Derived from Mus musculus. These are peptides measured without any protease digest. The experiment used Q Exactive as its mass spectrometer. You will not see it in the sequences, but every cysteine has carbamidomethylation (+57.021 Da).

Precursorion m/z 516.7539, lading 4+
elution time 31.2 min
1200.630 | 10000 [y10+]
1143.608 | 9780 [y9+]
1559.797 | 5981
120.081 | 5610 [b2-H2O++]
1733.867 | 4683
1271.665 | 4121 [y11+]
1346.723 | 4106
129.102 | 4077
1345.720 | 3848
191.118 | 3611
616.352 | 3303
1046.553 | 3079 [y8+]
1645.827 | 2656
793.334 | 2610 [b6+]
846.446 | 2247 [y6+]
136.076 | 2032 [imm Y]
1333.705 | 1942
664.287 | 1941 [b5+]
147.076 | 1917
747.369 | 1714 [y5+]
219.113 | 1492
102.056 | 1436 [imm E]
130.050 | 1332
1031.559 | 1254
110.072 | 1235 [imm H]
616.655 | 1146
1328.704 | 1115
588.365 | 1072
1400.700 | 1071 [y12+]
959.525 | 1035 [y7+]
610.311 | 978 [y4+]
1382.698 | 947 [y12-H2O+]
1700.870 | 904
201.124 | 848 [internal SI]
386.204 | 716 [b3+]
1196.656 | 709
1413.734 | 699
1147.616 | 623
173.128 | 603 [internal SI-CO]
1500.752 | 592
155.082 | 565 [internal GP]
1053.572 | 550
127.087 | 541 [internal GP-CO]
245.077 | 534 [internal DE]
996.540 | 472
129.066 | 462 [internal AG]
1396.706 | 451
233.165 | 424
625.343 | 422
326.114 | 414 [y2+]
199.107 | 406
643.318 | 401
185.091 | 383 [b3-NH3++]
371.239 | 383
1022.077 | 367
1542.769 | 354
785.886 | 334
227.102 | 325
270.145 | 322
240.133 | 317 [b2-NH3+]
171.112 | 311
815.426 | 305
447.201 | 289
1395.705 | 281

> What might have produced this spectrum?
- KQEYDEAGPSIVHRKCF, almost certain, 99%

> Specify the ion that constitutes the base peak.
The peak at m/z 1200.630 comes from y10+, that is, the last 10 residues (GPSIVHRKCF), charge 1+.